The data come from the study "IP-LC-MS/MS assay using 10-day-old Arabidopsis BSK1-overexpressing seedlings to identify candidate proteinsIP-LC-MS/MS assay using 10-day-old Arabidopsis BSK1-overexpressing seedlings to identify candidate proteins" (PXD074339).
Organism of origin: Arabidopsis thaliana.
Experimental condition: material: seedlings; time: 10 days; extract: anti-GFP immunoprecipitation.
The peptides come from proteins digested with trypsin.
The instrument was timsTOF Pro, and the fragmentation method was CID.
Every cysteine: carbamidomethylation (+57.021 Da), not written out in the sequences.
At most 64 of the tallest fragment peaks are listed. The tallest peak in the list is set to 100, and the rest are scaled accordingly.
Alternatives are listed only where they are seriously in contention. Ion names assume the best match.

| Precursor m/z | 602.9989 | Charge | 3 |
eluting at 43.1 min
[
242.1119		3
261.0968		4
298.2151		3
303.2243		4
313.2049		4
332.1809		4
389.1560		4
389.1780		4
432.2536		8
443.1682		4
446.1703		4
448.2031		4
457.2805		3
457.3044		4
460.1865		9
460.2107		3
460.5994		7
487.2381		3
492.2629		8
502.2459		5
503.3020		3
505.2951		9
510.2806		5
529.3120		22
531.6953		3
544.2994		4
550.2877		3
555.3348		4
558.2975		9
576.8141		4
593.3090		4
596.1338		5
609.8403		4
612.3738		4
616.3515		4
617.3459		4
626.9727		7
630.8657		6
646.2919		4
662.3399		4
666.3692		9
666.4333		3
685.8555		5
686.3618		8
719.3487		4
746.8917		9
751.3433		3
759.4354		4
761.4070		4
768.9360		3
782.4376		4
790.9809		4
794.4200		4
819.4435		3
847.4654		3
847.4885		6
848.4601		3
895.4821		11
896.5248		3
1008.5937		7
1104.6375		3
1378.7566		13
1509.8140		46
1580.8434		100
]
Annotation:
298.22	b3
432.25	y3
460.19	int. AMEQ
492.26	int. HPEK
529.31	y4
558.30	b5
616.35	y10-H2O++
666.37	y5
686.36	b6
746.89	y12-NH3++
794.42	y6
847.47	y14++
895.48	y7
1104.64	y9-NH3
1378.76	y11
1509.81	y12
1580.84	y13
Assignment: LLAMEQLLTQHPEKR [0.99]
Modifications: none
Chemical formula: C79H135N23O23S
Precursor error: -4.0 ppm
Protein match: Alpha,alpha-trehalose-phosphate synthase [UDP-forming] 5 (TPS5, O23617)
Protein positions: 353-367
Residues the ladder does not order: E13-R15